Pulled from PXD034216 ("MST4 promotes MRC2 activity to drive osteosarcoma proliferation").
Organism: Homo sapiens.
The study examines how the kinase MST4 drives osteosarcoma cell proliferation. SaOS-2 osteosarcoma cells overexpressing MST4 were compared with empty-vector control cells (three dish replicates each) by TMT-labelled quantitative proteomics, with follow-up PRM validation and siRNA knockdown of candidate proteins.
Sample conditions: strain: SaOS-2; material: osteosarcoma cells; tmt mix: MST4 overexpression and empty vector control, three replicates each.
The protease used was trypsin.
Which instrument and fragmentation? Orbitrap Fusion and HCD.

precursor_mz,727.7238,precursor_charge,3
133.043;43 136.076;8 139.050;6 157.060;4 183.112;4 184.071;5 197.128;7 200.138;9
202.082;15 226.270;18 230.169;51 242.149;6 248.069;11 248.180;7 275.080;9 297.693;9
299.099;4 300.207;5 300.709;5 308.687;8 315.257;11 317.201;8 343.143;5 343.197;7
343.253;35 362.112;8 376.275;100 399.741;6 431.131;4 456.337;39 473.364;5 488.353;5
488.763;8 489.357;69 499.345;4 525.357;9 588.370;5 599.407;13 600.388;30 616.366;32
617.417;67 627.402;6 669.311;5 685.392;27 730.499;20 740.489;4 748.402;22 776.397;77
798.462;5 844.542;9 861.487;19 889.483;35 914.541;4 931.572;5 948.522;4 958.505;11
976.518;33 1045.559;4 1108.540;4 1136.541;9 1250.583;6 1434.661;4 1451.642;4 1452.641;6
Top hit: (tmt)-ILC(cam)C(cam)ISC(cam)NSNIQIK(tmt)
Posterior probability: 0.99
Modified residues: a TMT 6/10/11-plex tag on the N-terminus, carbamidomethylation on C3, carbamidomethylation on C4, carbamidomethylation on C7 and a TMT 6/10/11-plex tag on K14
Calculated monoisotopic mass: 2180.1521 Da
Mass error: -1.2 ppm
Intensity explained: 78%
Order not fixed by the main ion series: none
Peak assignments:
ion	m/z
imm. C(cam)	133.043
internal NS-H2O	184.071
internal NS	202.082
intact tag	230.169
internal IQ	242.149
internal SC(cam)	248.069
internal C(cam)N	275.080
a1	315.257
b1	343.253
internal SC(cam)N	362.112
y1	376.275
b2	456.337
y2	489.357
a3	588.370
y3-H2O	599.407
y3-NH3	600.388
b3	616.366
y3	617.417
y4	730.499
a4	748.402
b4	776.397
y5	844.542
a5	861.487
b5	889.483
y6-NH3	914.541
y6	931.572
a6	948.522
b6-H2O	958.505
b6	976.518
a7	1108.540
b7	1136.541
b8	1250.583